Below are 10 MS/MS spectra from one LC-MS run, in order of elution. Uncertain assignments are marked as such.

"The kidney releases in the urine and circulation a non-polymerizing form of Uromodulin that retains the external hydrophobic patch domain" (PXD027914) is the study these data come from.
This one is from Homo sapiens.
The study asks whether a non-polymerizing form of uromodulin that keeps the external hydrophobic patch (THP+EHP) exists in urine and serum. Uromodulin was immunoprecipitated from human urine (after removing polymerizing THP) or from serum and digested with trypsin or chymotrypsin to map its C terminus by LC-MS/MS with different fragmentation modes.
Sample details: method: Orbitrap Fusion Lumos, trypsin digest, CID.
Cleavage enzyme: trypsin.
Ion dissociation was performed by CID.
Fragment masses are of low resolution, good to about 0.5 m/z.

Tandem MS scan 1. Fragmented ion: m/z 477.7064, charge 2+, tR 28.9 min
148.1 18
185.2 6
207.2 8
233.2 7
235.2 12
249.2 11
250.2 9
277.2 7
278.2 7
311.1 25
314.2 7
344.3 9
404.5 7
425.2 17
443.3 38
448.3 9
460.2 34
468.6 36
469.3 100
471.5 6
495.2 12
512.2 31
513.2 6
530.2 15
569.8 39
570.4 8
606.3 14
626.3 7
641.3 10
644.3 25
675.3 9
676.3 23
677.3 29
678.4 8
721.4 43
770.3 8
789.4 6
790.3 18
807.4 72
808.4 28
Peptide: ALEESNYE (very strong)
Modified residues: none
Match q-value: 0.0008
Precursor neutral mass: 953.398 Da
Explained peaks: 148.1: y1 | 311.1: y2 | 425.2: y3 | 512.2: y4 | 641.3: y5 | 770.3: y6 | 185.2: b2 | 314.2: b3 | 443.3: b4 | 530.2: b5 | 644.3: b6 | 807.4: b7 | 495.2: y4-NH3 | 626.3: b6-H2O | 789.4: b7-H2O | 790.3: b7-NH3 | 468.6: parent-H2O(2+) | 513.2: y4 iso1 | 808.4: b7 iso1

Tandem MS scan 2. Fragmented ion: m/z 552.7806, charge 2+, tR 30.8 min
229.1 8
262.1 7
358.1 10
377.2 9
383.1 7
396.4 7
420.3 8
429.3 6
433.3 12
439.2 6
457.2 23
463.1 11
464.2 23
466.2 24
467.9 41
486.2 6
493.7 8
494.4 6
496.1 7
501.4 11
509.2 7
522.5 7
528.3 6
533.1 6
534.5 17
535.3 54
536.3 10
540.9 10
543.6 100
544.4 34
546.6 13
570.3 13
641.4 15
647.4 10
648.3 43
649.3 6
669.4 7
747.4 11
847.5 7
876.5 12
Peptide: LDEVLASDSR (very strong)
Modified residues: none
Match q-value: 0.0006
Precursor neutral mass: 1103.547 Da
Explained peaks: 262.1: y2 | 377.2: y3 | 464.2: y4 | 535.3: y5 | 648.3: y6 | 747.4: y7 | 876.5: y8 | 229.1: b2 | 358.1: b3 | 457.2: b4 | 570.3: b5 | 641.4: b6 | 439.2: b4-H2O | 429.3: a4 | 543.6: parent-H2O(2+) | 536.3: y5 iso1 | 649.3: y6 iso1

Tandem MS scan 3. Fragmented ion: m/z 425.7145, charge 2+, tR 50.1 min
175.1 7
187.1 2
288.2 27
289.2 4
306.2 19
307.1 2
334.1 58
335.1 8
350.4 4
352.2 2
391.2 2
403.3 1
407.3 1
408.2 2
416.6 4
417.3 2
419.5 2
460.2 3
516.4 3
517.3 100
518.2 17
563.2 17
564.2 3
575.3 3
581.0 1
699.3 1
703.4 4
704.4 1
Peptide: FWGGDLR (very strong)
Modified residues: none
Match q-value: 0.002
Precursor neutral mass: 849.414 Da
Explained peaks: 175.1: y1 | 288.2: y2 | 403.3: y3 | 460.2: y4 | 517.3: y5 | 703.4: y6 | 334.1: b2 | 391.2: b3 | 563.2: b5 | 306.2: a2 | 518.2: y5 iso1 | 564.2: b5 iso1 | 704.4: y6 iso1

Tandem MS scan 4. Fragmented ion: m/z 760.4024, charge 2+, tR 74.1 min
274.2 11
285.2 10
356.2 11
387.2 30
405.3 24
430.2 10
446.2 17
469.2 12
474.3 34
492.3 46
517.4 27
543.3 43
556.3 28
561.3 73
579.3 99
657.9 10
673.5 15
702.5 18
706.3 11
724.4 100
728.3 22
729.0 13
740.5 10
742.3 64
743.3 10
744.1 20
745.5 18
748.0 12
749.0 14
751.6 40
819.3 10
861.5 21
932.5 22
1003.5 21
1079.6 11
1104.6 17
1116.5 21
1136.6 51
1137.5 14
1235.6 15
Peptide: VGQVGM(+15.99)AC(+57.02)AISILGK (very strong)
Modified residues: oxidation on M6 and carbamidomethylation on C8
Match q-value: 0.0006
Precursor neutral mass: 1518.790 Da
Explained peaks: 430.2: y4 | 517.4: y5 | 861.5: y8 | 932.5: y9 | 1079.6: y10 | 1136.6: y11 | 1235.6: y12 | 285.2: b3 | 819.3: b8 | 1003.5: b10 | 673.5: y13-H2O(2+) | 356.2: a4 | 751.6: parent-H2O(2+) | 1137.5: y11 iso1

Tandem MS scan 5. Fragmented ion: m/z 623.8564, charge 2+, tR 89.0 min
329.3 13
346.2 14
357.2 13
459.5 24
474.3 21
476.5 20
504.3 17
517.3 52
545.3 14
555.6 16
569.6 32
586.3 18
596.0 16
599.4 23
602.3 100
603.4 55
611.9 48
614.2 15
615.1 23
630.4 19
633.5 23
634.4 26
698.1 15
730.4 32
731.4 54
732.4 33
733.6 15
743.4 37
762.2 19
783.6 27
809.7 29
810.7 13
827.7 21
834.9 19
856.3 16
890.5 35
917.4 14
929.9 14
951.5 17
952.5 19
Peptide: ATALFILPSEGK (strong)
Modified residues: none
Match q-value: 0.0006
Precursor neutral mass: 1245.698 Da
Explained peaks: 517.3: y5 | 630.4: y6 | 743.4: y7 | 890.5: y8 | 357.2: b4 | 504.3: b5 | 730.4: b7 | 599.4: b6-H2O | 329.3: a4 | 615.1: parent-H2O(2+)

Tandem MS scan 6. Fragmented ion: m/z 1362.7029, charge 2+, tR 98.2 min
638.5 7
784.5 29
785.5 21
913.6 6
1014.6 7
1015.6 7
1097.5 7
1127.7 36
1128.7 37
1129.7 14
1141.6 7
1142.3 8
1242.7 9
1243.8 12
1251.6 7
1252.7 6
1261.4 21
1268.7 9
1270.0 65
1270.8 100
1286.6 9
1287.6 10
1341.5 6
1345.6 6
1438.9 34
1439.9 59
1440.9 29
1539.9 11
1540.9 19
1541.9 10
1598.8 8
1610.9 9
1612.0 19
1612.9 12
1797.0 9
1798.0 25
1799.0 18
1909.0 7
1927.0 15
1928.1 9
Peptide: ADGTVNQIEGEATPVN(+0.98)LTEPAKLEVK (strong)
Modified residues: deamidation on N16
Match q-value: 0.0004
Precursor neutral mass: 2723.391 Da
Explained peaks: 784.5: y7 | 913.6: y8 | 1014.6: y9 | 1127.7: y10 | 1242.7: y11 | 1438.9: y13 | 1539.9: y14 | 1610.9: y15 | 1797.0: y17 | 1141.6: y21(2+) | 1270.0: y24(2+) | 1286.6: b13 | 1909.0: y18-NH3 | 1097.5: b11-NH3 | 1268.7: b13-H2O

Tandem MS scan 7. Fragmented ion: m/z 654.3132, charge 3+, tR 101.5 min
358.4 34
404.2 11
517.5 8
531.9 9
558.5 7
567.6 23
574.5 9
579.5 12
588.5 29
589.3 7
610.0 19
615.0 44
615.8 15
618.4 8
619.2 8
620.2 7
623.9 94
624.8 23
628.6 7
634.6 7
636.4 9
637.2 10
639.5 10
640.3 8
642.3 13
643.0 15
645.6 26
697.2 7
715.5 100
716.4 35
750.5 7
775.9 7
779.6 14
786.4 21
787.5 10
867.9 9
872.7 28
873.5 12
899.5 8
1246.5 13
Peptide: GC(+57.02)GEQTMIYLAPTLAASR + a sodium ion in place of a proton (+21.982 Da) (site open) (weak)
Precursor neutral mass: 1959.918 Da
Explained peaks: 404.2: y4 | 517.5: y5 | 618.4: y6 | 715.5: y7 | 358.4: y7(2+) | 786.4: y8 | 899.5: y9 | 872.7: y16(2+) | 1246.5: b11 | 623.9: b11(2+) | 779.6: b14(2+) | 637.2: b6-H2O | 615.0: b11-H2O(2+) | 531.9: y10(2+) or b9(2+) | 579.5: b10-H2O(2+) or y11-H2O(2+) | 588.5: y11(2+) or b10(2+) | 716.4: y7 iso1 | 787.5: y8 iso1

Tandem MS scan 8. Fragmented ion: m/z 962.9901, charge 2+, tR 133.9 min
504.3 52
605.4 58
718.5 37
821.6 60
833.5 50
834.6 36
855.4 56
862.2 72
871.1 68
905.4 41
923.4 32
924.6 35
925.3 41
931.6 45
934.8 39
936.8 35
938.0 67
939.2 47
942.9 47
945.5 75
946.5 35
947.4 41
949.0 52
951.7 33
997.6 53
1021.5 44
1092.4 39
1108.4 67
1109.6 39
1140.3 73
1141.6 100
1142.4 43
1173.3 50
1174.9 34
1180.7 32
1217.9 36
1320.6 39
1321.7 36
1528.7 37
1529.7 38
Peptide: IAVISDM(+15.99)AFQN(+0.98)LTSLER (very strong)
Modified residues: oxidation on M7 and deamidation on N11
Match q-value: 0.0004
Precursor neutral mass: 1923.966 Da
Explained peaks: 504.3: y4 | 605.4: y5 | 718.5: y6 | 833.5: y7 | 1108.4: y9 | 1528.7: y13 | 821.6: y14(2+) | 871.1: y15(2+) | 1092.4: b10 | 1320.6: b12 | 1321.7: b12 iso1 | 1529.7: y13 iso1

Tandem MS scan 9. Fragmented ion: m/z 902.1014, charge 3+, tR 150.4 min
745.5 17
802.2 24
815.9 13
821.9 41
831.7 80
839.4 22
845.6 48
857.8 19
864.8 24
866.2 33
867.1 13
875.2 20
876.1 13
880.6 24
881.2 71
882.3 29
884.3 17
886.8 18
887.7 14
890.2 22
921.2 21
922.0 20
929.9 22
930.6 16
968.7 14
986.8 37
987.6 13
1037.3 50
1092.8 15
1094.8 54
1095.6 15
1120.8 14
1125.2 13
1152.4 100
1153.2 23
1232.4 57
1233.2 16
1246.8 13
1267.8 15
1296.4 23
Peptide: LGAC(+57.02)N(+0.98)DTLQQLM(+15.99)EVFKFDTISEK (very weak); else LGAC(+57.02)NDTLQ(+0.98)QLM(+15.99)EVFKFDTISEK (very weak); else LGAC(+57.02)NDTLQQ(+0.98)LM(+15.99)EVFKFDTISEK (very weak)
Precursor neutral mass: 2703.282 Da
Explained peaks under the best match: 839.4: y7 | 745.5: y12(2+) | 802.2: y13(2+) | 866.2: y14(2+) | 929.9: y15(2+) | 986.8: y16(2+) | 1037.3: y17(2+) | 1094.8: y18(2+) | 1152.4: y19(2+) | 1232.4: y20(2+) | 821.9: y20(3+) | 1267.8: y21(2+) | 845.6: y21(3+) | 1296.4: y22(2+)

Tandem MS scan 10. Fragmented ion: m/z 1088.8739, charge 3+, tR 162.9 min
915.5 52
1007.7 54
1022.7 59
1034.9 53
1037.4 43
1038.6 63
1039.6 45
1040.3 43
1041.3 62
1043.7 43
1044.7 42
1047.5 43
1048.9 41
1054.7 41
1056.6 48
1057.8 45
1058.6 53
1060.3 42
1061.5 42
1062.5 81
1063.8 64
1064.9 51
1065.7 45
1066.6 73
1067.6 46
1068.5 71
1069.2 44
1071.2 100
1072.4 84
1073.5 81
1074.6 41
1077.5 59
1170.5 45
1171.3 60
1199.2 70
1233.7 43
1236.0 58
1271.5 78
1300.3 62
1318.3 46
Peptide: unassigned
Precursor neutral mass: 3263.600 Da